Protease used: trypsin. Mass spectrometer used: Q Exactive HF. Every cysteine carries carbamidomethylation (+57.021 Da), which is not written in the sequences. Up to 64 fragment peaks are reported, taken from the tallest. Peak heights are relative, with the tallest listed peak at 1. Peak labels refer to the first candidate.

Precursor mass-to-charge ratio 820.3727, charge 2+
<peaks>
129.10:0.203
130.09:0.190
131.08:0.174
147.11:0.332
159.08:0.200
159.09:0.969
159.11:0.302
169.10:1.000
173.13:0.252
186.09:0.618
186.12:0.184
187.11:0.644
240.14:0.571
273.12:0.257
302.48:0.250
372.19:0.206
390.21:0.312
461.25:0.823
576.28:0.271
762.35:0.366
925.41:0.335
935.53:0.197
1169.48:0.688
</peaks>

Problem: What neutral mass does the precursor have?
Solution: 1638.731 Da, where the mass equals 2 times (m/z − 1.00728).

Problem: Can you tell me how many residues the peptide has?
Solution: 14 residues.

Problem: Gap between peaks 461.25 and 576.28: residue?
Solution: Here the gap is 115.03, a match for aspartate (D) with its residue mass of 115.03.

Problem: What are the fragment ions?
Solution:
m/z 147.11: y1
m/z 390.21: y3
m/z 461.25: y4
m/z 576.28: y5
m/z 762.35: y6
m/z 925.41: y7
m/z 1169.48: y9
m/z 187.11: b2
m/z 372.19: b4
m/z 129.10: y1-H2O
m/z 130.09: y1-NH3
m/z 169.10: b2-H2O
m/z 240.14: b3-H2O
m/z 159.11: a2
m/z 131.08: SA-CO internal
m/z 159.08: SA internal
m/z 186.09: AN internal
m/z 273.12: SAN internal
m/z 159.09: Imm-W

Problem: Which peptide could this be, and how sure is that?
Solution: VSANVDEYWDAGWK [firm, 99%]